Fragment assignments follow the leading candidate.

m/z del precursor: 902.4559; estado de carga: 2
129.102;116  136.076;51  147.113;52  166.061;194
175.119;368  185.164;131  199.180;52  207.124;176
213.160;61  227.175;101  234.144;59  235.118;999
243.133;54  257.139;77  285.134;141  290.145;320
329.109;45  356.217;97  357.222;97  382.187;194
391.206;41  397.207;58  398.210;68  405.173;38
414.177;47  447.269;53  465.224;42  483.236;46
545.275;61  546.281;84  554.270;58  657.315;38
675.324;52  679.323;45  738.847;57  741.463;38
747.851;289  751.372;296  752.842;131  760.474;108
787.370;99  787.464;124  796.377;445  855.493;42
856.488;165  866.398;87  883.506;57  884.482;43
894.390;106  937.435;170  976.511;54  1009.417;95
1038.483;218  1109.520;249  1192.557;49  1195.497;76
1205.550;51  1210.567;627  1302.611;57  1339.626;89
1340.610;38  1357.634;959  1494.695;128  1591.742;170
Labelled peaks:
175.119,y1+
290.145,y2+
405.173,y3+
751.372,y6+
866.398,y7+
937.435,y8+
1038.483,y9+
1109.520,y10+
1210.567,y11+
1357.634,y12+
679.323,y12++
1494.695,y13+
747.851,y13++
1591.742,y14+
796.377,y14++
213.160,b2+
447.269,b4+
1192.557,y11-H2O+
1339.626,y12-H2O+
1340.610,y12-NH3+
738.847,y13-H2O++
787.370,y14-H2O++
185.164,a2+
207.124,int. PH-CO
235.118,int. PH
257.139,int. HF-CO
285.134,int. HF
382.187,int. PHF
483.236,int. PHFT
554.270,int. PHFTA
Candidates:
1. VIPHFTATADAFKDDR | 99%
Formula: C81H122N22O25
Mass error: +1.2 ppm
Protein: Protein disulfide-isomerase A5 (PDIA5, Q14554)
Residues: 432-447
Precursor neutral mass: 1802.897 Da

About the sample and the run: The analysed material came from Homo sapiens. The enzyme used for digestion was trypsin. Which fragmentation method? HCD.